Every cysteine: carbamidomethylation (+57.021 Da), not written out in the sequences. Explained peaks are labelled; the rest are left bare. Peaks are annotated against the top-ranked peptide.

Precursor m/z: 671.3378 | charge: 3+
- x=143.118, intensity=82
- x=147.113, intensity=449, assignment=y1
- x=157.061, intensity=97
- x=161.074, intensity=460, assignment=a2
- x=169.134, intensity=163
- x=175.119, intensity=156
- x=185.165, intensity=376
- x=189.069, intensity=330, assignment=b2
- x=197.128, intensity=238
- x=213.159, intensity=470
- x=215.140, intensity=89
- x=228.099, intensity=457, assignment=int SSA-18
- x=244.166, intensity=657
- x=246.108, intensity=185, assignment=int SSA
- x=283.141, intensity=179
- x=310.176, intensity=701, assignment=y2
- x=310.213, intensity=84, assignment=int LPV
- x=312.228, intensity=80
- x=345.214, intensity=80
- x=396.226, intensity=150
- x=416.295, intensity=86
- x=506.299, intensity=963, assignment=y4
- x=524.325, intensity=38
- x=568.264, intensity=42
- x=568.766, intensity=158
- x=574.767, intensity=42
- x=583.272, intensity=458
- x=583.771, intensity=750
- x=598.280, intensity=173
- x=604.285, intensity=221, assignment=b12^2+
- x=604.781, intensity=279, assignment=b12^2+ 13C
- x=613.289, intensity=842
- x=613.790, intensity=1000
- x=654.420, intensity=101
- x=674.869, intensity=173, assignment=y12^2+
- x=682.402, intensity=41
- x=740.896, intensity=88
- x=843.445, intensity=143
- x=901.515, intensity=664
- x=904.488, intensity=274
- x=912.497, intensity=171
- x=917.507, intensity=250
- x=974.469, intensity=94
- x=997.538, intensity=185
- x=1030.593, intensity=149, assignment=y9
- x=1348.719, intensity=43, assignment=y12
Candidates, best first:
* GMSSAVMNGFKPDALPVYK 90%
PTMs: none; Chemical formula: C90H142N22O26S2; Theoretical neutral mass: 2010.9907 Da; Precursor error: +0.4 ppm; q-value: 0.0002; Observed mass: 2010.992 Da; Order not shown by the fragments: G1-M2, S3-M7, N8-F10, K11-P12, D13-L15, P16-V17

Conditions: Taxon: Arabidopsis thaliana. The proteins were cleaved with trypsin. For these measurements the instrument was Q Exactive.